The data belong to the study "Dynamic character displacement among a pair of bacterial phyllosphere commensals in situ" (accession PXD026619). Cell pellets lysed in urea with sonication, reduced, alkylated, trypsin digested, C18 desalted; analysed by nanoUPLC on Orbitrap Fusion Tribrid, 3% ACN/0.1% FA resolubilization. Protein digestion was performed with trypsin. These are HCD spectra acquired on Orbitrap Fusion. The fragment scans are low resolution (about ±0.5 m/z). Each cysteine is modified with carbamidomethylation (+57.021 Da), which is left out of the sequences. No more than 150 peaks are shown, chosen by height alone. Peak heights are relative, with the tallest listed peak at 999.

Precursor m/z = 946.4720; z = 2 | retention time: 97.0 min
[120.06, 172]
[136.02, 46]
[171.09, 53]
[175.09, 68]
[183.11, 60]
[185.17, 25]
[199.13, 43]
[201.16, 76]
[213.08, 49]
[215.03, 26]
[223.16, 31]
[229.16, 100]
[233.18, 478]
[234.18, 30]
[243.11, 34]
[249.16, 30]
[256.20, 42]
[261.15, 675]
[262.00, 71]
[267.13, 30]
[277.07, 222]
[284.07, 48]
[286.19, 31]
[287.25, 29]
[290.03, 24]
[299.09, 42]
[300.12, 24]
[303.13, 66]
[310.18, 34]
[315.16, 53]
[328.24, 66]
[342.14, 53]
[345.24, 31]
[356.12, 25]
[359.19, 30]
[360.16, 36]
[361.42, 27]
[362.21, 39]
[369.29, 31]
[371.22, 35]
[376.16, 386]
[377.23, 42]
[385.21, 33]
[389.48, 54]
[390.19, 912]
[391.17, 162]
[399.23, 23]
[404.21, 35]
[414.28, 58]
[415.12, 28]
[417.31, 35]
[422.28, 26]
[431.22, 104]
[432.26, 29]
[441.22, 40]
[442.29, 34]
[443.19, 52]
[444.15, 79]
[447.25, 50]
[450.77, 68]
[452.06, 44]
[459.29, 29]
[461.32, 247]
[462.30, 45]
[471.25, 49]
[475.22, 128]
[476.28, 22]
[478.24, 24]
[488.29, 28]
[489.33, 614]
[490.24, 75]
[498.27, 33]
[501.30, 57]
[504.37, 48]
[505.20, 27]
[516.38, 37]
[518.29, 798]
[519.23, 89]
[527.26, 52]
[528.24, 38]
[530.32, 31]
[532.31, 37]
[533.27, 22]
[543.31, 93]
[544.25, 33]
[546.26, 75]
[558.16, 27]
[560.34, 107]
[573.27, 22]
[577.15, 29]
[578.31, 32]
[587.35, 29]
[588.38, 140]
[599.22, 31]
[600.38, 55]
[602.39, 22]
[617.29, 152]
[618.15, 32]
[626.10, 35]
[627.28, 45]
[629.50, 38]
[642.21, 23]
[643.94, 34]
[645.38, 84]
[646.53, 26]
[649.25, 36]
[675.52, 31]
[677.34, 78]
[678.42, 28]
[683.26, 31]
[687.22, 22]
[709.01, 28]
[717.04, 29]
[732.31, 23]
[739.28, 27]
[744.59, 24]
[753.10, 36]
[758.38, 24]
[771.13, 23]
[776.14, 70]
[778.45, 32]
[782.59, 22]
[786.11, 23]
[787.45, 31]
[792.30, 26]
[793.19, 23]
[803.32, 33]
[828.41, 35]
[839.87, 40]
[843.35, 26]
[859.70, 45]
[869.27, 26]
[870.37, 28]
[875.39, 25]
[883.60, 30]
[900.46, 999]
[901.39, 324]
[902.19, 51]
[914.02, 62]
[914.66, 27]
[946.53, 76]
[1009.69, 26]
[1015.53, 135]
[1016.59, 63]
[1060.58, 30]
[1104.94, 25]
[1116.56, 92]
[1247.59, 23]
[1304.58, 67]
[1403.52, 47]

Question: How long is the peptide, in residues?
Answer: The peptide is 16 residues long.

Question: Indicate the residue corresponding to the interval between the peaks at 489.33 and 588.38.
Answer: Gap: 99.05 | Match: valine (V) | Residue mass: 99.07

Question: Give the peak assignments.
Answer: 175.09 -> y1 +R; 303.13 -> y2 +Q; 431.22 -> y3 +Q; 518.29 -> y4 +S; 617.29 -> y5 +V; 900.46 -> y7 +PW; 1015.53 -> y8 +D; 1116.56 -> y9 +T; 1304.58 -> y11 +GM; 261.15 -> b2 +LF; 390.19 -> b3 +E; 489.33 -> b4 +V; 588.38 -> b5 +V; 645.38 -> b6 +G; 286.19 -> y2-NH3; 501.30 -> y4-NH3; 600.38 -> y5-NH3; 243.11 -> b2-H2O; 471.25 -> b4-H2O; 627.28 -> b6-H2O; 758.38 -> b7-H2O; 233.18 -> a2; 362.21 -> a3; 461.32 -> a4; 560.34 -> a5; 120.06 -> imm. F; 391.17 -> b3 iso1; 432.26 -> y3 iso1; 490.24 -> b4 iso1; 519.23 -> y4 iso1; 618.15 -> y5 iso1; 646.53 -> b6 iso1; 901.39 -> y7 iso1; 1016.59 -> y8 iso1

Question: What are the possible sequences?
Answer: LFEVVGMTDPWVSQQR (prob. 99%)

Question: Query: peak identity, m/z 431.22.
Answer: That's y3 at m/z 431.22, in other words the last 3 residues (QQR), charge 1+.

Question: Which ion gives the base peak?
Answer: You are looking at y7 at m/z 900.46, which corresponds to the last 7 residues (PWVSQQR), charge 1+.

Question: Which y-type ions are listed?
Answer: y1, y2, y3, y4, y5, y7, y8, y9 and y11.